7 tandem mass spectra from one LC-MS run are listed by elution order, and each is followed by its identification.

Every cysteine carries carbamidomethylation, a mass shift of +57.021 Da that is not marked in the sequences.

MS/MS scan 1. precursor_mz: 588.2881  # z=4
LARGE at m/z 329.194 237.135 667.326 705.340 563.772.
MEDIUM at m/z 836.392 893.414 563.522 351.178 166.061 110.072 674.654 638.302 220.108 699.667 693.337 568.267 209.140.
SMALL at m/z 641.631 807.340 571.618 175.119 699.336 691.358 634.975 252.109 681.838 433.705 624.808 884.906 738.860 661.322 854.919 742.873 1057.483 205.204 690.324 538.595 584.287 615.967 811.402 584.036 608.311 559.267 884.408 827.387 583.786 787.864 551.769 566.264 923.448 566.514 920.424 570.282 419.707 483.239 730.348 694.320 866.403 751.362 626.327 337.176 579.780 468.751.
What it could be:
1. VHNPGHSHVHLPERN[Deamidated]GHDPGR | 99%
Modified residues: deamidation on N15 | Cleavages seen: 14 of 20
Interpreted peaks:
ion	m/z
y1	175.119
y3	329.194
y6	638.302
y10++	568.267
y11++	624.808
y12++	693.337
y13++	742.873
y14++	811.402
y15++	854.919
y15+++	570.282
y16++	923.448
y16+++	615.967
y17+++	634.975
y18+++	667.326
y19+++	705.340
y20++++	563.522
b2	237.135
b3	351.178
b8	866.403
b8++	433.705
b9++	483.239
b10++	551.769
b11++	608.311
b15+++	571.618
b18+++	674.654
a2	209.140
prec-H2O++++	583.786
prec-NH3++++	584.036
int(HN)	252.109
Imm-H	110.072
y20++++ iso1	563.772
prec-NH3++++ iso1	584.287

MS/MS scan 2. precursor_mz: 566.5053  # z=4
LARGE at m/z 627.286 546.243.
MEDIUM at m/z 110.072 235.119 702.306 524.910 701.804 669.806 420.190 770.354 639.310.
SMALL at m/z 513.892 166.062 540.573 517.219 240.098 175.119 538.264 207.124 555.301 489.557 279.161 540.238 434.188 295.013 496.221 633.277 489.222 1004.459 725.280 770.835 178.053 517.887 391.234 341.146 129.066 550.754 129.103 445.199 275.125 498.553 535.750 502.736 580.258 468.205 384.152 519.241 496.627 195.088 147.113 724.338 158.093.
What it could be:
1. SRGPGGDPHHM[Oxidation]NPHMTFSER | 90%
Modified residues: oxidation on M11 | Cleavages seen: 9 of 19
Interpreted peaks:
ion	m/z
y1	175.119
y4	538.264
y5	639.310
y6	770.354
y8	1004.459
y8++	502.736
y10++	633.277
y11++	701.804
y11+++	468.205
y12+++	513.892
y13+++	546.243
b7	627.286
b8	724.338
b14+++	498.553
y1-NH3	158.093
y7-H2O++	445.199
y9-H2O++	550.754
y11-CH4SO++	669.806
int(PH-CO)	207.124
int(PH)	235.119
int(HH)	275.125
Imm-H	110.072
y11++ iso1	702.306

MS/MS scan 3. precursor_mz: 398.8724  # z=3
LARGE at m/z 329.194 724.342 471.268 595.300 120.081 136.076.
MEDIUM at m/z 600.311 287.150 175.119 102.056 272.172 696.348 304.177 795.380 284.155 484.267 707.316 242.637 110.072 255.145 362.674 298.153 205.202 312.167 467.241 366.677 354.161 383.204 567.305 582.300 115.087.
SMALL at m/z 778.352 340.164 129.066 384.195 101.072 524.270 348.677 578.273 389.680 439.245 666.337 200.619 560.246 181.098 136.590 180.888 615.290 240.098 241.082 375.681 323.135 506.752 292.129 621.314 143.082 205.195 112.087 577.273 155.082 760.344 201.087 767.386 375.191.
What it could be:
1. FRYQEAAGPR | 99%
Modified residues: none | Cleavages seen: 9 of 9
Interpreted peaks:
ion	m/z
y1	175.119
y2	272.172
y2++	136.590
y3	329.194
y4++	200.619
y5	471.268
y6	600.311
y9++	524.270
b2	304.177
b3	467.241
b4	595.300
b4++	298.153
b5	724.342
b5++	362.674
b6	795.380
y2-NH3	255.145
y3-NH3	312.167
y4-NH3	383.204
y6-H2O	582.300
b2-NH3	287.150
b4-NH3	578.273
b5-NH3	707.316
b5-NH3++	354.161
b6-NH3	778.352
b6-NH3++	389.680
a3	439.245
a4	567.305
a5	696.348
a6	767.386
int(AA-CO)	115.087
int(AG)	129.066
int(AA)	143.082
int(GP)	155.082
int(EA)	201.087
int(YQ)	292.129
int(RYQE)	577.273
Imm-Q	101.072
Imm-E	102.056
Imm-R-NH3	112.087
Imm-F	120.081
Imm-Y	136.076

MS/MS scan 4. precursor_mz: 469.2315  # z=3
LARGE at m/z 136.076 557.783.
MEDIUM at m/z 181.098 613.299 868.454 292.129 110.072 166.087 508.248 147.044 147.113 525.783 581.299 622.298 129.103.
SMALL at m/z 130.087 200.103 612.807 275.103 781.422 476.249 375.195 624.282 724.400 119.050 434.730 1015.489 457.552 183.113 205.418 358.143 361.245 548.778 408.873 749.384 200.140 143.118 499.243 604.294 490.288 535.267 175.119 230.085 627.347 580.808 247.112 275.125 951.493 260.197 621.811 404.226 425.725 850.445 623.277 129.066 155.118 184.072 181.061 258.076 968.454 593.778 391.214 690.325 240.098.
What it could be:
1. YQVM[Oxidation]SGPHETLK | 99%
Modified residues: oxidation on M4 | Cleavages seen: 11 of 11
Interpreted peaks:
ion	m/z
y1	147.113
y2	260.197
y3	361.245
y4	490.288
y5	627.347
y6	724.400
y7	781.422
y7++	391.214
y8	868.454
y8++	434.730
y9	1015.489
y9++	508.248
y10++	557.783
y11++	621.811
b2	292.129
y1-H2O	129.103
y1-NH3	130.087
y8-H2O	850.445
y8-H2O++	425.725
y9-CH4SO	951.493
y9-CH4SO++	476.249
y9-H2O++	499.243
y10-CH4SO++	525.783
y10-H2O++	548.778
y11-H2O++	612.807
y11-NH3++	613.299
b2-NH3	275.103
int(VM[Oxidation])	247.112
Imm-H	110.072
Imm-Y	136.076

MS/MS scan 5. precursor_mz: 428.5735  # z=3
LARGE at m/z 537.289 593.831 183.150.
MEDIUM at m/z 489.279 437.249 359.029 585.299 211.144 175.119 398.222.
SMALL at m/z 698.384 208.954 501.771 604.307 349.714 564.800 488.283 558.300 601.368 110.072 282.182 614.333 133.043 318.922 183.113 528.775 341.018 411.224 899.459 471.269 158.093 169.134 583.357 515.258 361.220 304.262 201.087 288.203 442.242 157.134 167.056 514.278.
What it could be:
1. PLAELRN[Deamidated]QSVR | 99%
Modified residues: deamidation on N7 | Cleavages seen: 8 of 10
Interpreted peaks:
ion	m/z
y1	175.119
y3	361.220
y4	489.279
y5	604.307
y7++	437.249
y8++	501.771
y9++	537.289
y10++	593.831
b2	211.144
b3	282.182
b4	411.224
b7++	398.222
y1-NH3	158.093
y4-H2O	471.269
y9-NH3++	528.775
a2	183.150
int(AE)	201.087

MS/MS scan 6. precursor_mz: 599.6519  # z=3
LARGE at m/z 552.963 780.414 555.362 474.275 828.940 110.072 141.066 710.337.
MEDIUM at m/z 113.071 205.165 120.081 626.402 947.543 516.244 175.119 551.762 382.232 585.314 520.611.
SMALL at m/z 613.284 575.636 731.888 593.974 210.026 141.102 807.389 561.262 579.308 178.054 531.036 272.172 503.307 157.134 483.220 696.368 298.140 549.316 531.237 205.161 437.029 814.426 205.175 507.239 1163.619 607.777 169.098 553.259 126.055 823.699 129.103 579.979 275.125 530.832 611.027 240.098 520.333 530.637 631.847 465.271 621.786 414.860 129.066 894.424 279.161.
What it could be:
1. [Carbamyl]-PPPAEVTDPSHAPAVLR | 99%
Modified residues: carbamylation on the N-terminus | Cleavages seen: 11 of 16
Interpreted peaks:
ion	m/z
y1	175.119
y5	555.362
y6	626.402
y7++	382.232
y9	947.543
y9++	474.275
y11	1163.619
y12++	631.847
y13++	696.368
y14++	731.888
y15++	780.414
y15+++	520.611
y16++	828.940
y16+++	552.963
b1	141.066
b12++	621.786
y9-H2O++	465.271
a1	113.071
prec-NH3+++	593.974
int(PA-CO)	141.102
int(PA)	169.098
int(PAE)	298.140
int(PAEVTD)	613.284
Imm-H	110.072

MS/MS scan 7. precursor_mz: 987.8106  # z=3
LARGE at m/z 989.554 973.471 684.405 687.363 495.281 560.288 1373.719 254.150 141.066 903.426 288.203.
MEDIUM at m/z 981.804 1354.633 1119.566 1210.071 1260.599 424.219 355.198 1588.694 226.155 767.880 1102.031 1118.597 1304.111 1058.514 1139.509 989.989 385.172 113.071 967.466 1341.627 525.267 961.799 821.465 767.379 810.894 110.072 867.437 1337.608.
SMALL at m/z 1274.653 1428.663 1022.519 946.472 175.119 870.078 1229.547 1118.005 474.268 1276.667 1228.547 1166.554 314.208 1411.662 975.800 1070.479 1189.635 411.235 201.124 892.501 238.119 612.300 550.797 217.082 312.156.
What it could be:
1. [Carbamyl]-PLTSTSESHSGTLSCPSAEPAHPLGELR | 99%
Modified residues: carbamylation on the N-terminus | Cleavages seen: 24 of 27
Interpreted peaks:
ion	m/z
y1	175.119
y2	288.203
y4	474.268
y6	684.405
y7	821.465
y7++	411.235
y8	892.501
y9	989.554
y9++	495.281
y10	1118.597
y11	1189.635
y12	1276.667
y13	1373.719
y13++	687.363
y14++	767.379
y15++	810.894
y16++	867.437
y18++	946.472
y19++	989.989
y20++	1058.514
y21++	1102.031
y22++	1166.554
y23++	1210.071
y24++	1260.599
y25++	1304.111
y26++	1354.633
y26+++	903.426
b1	141.066
b2	254.150
b3	355.198
b10	1070.479
b12	1228.547
b13	1341.627
b14	1428.663
b15	1588.694
b22++	1139.509
b26++	1337.608
y10-H2O++	550.797
b4-H2O	424.219
b5-H2O	525.267
b6-H2O	612.300
a1	113.071
a2	226.155
prec-H2O+++	981.804
int(LS)	201.124
int(SE)	217.082
int(PSAE)	385.172
Imm-H	110.072
y14++ iso1	767.880
b12 iso1	1229.547

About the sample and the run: The biological source of the sample is Homo sapiens. The sample: strain: U2OS; material: cells; method: Q Exactive HF; fraction: F2. Proteolysis was carried out with trypsin. Fragmented by HCD.